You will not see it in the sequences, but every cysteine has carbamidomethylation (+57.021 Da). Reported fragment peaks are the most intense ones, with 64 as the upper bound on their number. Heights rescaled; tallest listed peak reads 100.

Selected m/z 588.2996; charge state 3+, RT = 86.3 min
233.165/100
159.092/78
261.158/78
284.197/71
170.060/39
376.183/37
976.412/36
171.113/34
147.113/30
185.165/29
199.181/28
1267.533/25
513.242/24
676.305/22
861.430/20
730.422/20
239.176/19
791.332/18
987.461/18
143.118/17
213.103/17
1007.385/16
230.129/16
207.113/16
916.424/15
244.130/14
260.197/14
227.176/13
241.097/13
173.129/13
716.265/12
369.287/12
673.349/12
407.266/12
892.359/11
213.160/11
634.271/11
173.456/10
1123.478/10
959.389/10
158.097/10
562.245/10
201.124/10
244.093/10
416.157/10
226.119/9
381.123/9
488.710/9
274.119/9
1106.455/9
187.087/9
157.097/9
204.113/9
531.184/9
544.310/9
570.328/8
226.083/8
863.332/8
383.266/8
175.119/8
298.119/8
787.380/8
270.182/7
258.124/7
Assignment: IGLIVGSFGQDYHN[Deamidated]NK
Certainty: strong, 90%
Competing matches: IGLIVGSFGQDYHNN[Deamidated]K - very weak, 10%
Same sequence; the site is what is uncertain.
Modified residues: deamidation on N14
Elemental formula: C79H119N21O25
Theoretical neutral mass: 1761.8686 Da
Bond coverage: 11 of 15
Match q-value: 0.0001
Annotated peaks (best match): 147.113 -> y1 | 261.158 -> y2 | 376.183 -> y3 | 513.242 -> y4 | 676.305 -> y5 | 791.332 -> y6 | 976.412 -> y8 | 488.710 -> y8^2 | 1123.478 -> y9 | 562.245 -> y9^2 | 1267.533 -> y11 | 634.271 -> y11^2 | 171.113 -> b2 | 284.197 -> b3 | 244.130 -> y2-NH3 | 959.389 -> y8-NH3 | 1106.455 -> y9-NH3 | 143.118 -> a2 | 270.182 -> int IVG | 383.266 -> int GLIV | 416.157 -> int DYH | 531.184 -> int DYHN[Deamidated]

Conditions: The sample comes from Fusobacterium nucleatum subsp. nucleatum ATCC 23726. Conditions of this sample: strain: ATCC 23726; material: cells; genome: NZ_CP028109.1. For digestion, trypsin was used. Note that the data were acquired on Orbitrap Fusion with HCD fragmentation.